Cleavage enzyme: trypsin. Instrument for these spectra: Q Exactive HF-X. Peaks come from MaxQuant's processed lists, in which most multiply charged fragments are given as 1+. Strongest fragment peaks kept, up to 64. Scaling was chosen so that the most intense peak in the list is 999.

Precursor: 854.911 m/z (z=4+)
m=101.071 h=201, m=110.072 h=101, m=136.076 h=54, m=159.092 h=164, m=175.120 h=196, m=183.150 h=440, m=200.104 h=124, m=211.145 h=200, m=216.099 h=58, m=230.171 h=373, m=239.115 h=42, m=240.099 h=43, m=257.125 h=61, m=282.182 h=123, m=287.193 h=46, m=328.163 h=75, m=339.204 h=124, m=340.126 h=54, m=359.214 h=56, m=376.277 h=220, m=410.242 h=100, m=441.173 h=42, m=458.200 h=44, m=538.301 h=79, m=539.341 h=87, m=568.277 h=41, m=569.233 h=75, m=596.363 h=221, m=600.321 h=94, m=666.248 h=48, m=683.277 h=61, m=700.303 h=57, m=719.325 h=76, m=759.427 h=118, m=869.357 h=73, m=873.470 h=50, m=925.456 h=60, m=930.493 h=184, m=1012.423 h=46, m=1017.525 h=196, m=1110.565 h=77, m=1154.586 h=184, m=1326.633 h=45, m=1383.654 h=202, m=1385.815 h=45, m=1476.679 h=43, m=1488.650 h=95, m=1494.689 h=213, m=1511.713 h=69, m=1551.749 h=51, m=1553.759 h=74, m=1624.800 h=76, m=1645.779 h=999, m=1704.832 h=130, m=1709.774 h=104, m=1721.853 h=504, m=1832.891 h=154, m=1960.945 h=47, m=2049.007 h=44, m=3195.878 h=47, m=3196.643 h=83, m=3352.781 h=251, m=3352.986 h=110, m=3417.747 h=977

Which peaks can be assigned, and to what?
y1 +K(tmt) 376.277 | y2 +Y 539.341 | y3 +G 596.363 | y4 +Y 759.427 | y5 +N 873.470 | y6 +G 930.493 | y7 +S 1017.525 | y8 +H 1154.586 | y10 +GD 1326.633 | y11 +G 1383.654 | y12 +Q 1511.713 | y13 +L 1624.800 | y14 +P 1721.853 | y15++ +Q 925.456 | y17 +AQ 2049.007 | b4 458.200 | b6 +QN 700.303 | y12-NH3 1494.689 | y14-NH3 1704.832 | y15-NH3 1832.891 | y16-NH3 1960.945 | b4-NH3 441.173 | b5-NH3 569.233 | b6-NH3 683.277 | b7-NH3 869.357 | b9-H2O 1012.423 | a1 101.071 | int. PI-CO 183.150 | int. AQ 200.104 | int. PI 211.145 | int. TN 216.099 | int. QQ 257.125 | int. PIA 282.182 | int. AQQ 328.163 | int. QPI 339.204 | int. DHS 340.126 | int. QPIA 410.242 | int. PIAQQ 538.301 | int. PLQGGD 568.277 | H immonium 110.072 | Y immonium 136.076 | W immonium 159.092 | tag ion 230.171

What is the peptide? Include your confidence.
{"QTNNQNWGSQPIAQQPLQGGDHSGNYGYK(tmt)": "99%"}